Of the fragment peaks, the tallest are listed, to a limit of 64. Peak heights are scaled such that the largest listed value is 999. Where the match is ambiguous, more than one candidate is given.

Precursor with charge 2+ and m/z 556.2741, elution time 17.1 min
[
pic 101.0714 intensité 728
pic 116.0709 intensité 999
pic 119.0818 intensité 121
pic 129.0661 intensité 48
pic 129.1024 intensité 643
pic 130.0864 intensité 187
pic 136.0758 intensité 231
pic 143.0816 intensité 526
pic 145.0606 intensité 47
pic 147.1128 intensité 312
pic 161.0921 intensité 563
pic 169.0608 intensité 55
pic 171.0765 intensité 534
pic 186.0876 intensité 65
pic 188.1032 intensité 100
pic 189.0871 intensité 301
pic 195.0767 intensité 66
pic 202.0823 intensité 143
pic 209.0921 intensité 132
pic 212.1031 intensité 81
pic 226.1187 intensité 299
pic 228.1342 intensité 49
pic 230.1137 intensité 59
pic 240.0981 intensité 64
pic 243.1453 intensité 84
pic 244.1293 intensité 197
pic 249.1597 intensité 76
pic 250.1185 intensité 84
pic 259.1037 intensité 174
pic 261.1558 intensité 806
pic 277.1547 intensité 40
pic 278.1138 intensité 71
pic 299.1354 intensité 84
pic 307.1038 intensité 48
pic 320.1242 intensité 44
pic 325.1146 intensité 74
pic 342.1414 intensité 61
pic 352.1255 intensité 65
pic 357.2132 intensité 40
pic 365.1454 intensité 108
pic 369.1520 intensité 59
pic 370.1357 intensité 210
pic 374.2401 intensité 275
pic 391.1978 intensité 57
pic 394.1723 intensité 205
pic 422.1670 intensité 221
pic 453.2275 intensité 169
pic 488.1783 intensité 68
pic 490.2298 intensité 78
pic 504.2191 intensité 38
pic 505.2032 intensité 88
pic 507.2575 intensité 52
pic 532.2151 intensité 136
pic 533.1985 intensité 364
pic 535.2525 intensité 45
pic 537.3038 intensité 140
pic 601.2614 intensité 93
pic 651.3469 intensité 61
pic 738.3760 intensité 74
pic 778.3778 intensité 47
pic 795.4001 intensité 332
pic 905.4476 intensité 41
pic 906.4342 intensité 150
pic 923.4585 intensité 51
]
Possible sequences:
#1 STQGSNYINK, probability 0.99
Mods: none; Formula: C46H74N14O18; Calculated mass: 1110.5306 Da; Mass error: +2.8 ppm; Explained intensity: 64%; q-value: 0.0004; Peptide ends: one end was not made by the enzyme
What each peak is:
- 101.07: imm Q
- 129.10: y1-H2O
- 130.09: y1-NH3
- 136.08: imm Y
- 145.06: internal-GS
- 147.11: y1
- 161.09: a2
- 171.08: b2-H2O
- 186.09: internal-QG
- 189.09: b2
- 202.08: internal-SN
- 212.10: internal-TQ-H2O
- 228.13: internal-IN
- 230.11: internal-TQ
- 243.15: y2-H2O
- 244.13: y2-NH3
- 249.16: internal-YI-CO
- 250.12: internal-NY-CO
- 259.10: internal-GSN
- 261.16: y2
- 277.15: internal-YI
- 278.11: internal-NY
- 299.14: b3-H2O
- 357.21: y3-NH3
- 365.15: internal-SNY
- 374.24: y3
- 391.20: internal-NYI
- 422.17: internal-GSNY
- 453.23: y8-H2O++
- 537.30: y4
- 651.35: y5
- 738.38: y6
- 778.38: y7-NH3
- 795.40: y7
- 905.45: y8-H2O
- 906.43: y8-NH3
- 923.46: y8

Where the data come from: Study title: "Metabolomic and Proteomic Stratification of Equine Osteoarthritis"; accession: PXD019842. Organism of origin: Equus caballus. Experimental condition: material: synovial fluid; extract: ProteoMiner depleted. Protease used: trypsin. Note that the instrument was Q Exactive.